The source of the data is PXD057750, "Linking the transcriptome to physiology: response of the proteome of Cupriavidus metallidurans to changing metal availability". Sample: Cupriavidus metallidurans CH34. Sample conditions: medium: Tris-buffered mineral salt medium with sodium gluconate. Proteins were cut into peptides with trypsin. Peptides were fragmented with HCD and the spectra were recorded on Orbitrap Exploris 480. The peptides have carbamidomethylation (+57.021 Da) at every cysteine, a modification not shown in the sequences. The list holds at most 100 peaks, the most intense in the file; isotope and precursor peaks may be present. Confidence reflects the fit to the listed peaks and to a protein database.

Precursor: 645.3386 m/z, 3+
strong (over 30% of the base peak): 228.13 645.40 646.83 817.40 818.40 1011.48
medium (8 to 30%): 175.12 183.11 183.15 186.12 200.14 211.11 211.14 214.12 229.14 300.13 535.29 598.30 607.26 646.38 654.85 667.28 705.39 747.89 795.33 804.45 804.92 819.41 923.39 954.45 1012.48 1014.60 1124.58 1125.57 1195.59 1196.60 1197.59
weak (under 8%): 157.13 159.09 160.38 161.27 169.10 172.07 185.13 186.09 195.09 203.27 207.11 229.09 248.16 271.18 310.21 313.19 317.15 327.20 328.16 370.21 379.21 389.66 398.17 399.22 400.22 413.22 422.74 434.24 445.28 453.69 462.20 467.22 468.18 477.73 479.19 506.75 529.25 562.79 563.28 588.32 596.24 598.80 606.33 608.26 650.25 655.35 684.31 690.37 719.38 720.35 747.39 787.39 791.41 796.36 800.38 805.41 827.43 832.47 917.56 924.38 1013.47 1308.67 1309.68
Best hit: INVNGGAIAIGHPIGASGCR - 0.99
Mods: only the fixed ones
Calculated mass: 1932.9952 Da
Error: -0.6 ppm
Matched intensity: 57%
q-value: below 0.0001
Protein match: Acetyl-CoA acetyltransferase (Acetoacetyl-CoA thiolase) (phaA, Q1LNN6)
Species: Cupriavidus metallidurans
Order not shown by the fragments: I1-N2, G15-A16, S17-C19
Ions assigned: 817.40 is y8, 228.13 is b2, 1011.48 is y10, 818.40 is y8 M+1, 1012.48 is y10 M+1, 1195.59 is y12, 1196.60 is y12 M+1, 954.45 is y9, 1124.58 is y11, 300.13 is int(NGGA), 819.41 is y8 M+2, 607.26 is y6, 211.11 is b2-NH3, 211.14 is int(PI), 183.15 is int(PI-CO), 186.12 is int(NV-CO), 175.12 is y1, 598.30 is y12^2, 747.89 is y16^2 M+1, 214.12 is int(NV), 229.14 is b2 M+1, 200.14 is a2, 654.85 is y13^2, 229.09 is int(NGG), 1308.67 is y13, 379.21 is int(AIGH), 720.35 is y7, 598.80 is y12^2 M+1, 327.20 is b3, 477.73 is y9^2, 608.26 is y6 M+1, 172.07 is int(NG), 195.09 is int(GH), 747.39 is y16^2, 690.37 is y14^2, 655.35 is y13^2 M+1, 186.09 is int(GGA), 1309.68 is y13 M+1, 800.38 is y8-NH3, 479.19 is y4, 157.13 is int(AI-CO), 185.13 is int(AI), 328.16 is int(NVN), 562.79 is y11^2